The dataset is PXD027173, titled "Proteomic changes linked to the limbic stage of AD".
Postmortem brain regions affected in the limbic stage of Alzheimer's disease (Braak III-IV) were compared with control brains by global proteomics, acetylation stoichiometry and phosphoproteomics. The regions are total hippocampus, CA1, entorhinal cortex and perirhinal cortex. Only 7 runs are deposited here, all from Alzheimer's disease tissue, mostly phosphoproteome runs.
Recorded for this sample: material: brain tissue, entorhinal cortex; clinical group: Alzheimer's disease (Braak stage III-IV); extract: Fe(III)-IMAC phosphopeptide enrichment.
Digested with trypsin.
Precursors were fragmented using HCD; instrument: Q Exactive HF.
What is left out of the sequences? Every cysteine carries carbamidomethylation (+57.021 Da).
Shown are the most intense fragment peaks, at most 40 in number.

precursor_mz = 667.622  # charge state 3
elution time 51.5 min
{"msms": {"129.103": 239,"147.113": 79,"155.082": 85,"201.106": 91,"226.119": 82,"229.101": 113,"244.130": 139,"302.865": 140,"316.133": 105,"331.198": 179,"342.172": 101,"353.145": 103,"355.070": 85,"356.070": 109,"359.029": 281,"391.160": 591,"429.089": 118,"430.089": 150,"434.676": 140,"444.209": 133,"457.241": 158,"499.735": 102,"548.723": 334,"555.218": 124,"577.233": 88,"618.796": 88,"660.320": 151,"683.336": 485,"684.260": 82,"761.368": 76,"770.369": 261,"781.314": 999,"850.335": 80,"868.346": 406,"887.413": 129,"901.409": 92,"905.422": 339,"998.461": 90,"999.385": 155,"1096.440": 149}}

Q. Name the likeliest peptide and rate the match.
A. DKTESVTSGPMSPEGS(ph)PSK (confident, 98%)

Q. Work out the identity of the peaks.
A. 129.103 = y1-H2O, 147.113 = y1, 155.082 = internal-GP, 226.119 = b2-H2O, 229.101 = b4-NH3^2+, 244.130 = b2, 316.133 = internal-PMS, 331.198 = y3, 342.172 = y7-H3PO4^2+, 391.160 = y7^2+, 434.676 = y8^2+, 444.209 = b9-H2O^2+, 457.241 = y5-H3PO4, 499.735 = y10-H3PO4^2+, 548.723 = y10^2+, 555.218 = y5, 577.233 = y11^2+, 660.320 = b6, 683.336 = y7-H3PO4, 684.260 = y6, 761.368 = b7, 770.369 = y8-H3PO4, 781.314 = y7, 850.335 = y8-H2O, 868.346 = y8, 887.413 = b9-H2O, 901.409 = y9-H3PO4, 905.422 = b9, 998.461 = y10-H3PO4, 999.385 = y9, 1096.440 = y10

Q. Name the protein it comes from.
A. Beta-adducin (ADD2, P35612), residues 682 to 700.

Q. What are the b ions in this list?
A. b2, b6, b7 and b9.